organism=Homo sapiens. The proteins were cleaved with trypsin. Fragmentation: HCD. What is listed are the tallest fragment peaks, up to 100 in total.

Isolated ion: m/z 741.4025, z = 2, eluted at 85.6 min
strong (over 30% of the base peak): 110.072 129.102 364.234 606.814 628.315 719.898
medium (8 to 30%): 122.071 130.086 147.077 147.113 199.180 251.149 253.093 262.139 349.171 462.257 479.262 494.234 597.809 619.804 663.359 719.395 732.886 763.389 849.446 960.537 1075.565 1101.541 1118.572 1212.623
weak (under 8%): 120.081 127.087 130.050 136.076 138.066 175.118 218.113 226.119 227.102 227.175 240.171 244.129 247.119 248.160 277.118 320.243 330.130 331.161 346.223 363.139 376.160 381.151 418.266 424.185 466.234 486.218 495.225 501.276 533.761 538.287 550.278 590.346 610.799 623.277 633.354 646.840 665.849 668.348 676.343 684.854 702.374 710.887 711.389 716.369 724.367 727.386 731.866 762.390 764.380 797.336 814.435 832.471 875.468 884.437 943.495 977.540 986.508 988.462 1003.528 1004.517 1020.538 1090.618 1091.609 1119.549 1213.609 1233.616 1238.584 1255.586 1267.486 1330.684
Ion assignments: 110.072 [imm. H]; 129.102 [y1-H2O]; 130.086 [y1-NH3]; 147.113 [y1]; 199.180 [a2]; 227.175 [b2]; 244.129 [y2-H2O]; 251.149 [internal LH]; 253.093 [internal HD]; 262.139 [y2]; 331.161 [y3-H2O]; 346.223 [b3-H2O]; 349.171 [y3]; 364.234 [b3]; 381.151 [internal HDQ]; 462.257 [y4]; 479.262 [b4]; 486.218 [internal DQIE]; 494.234 [internal LHDQ]; 619.804 [y10-NH3++]; 628.315 [y10++]; 633.354 [y5]; 668.348 [b11++]; 676.343 [y11-NH3++]; 684.854 [y11++]; 732.886 [precursor-NH3++]; 762.390 [y6]; 849.446 [b7]; 875.468 [y7]; 986.508 [y8-NH3]; 1003.528 [y8]; 1020.538 [b8]; 1101.541 [y9-NH3]; 1118.572 [y9]; 1238.584 [y10-NH3]
Shortlist:
  LLHDQIEK[Carbamyl]LSDK [0.90]
  [Carbamyl]-LLHDQIEKLSDK [0.05]
Formula: C64H108N18O22
Observed mass: 1480.790 Da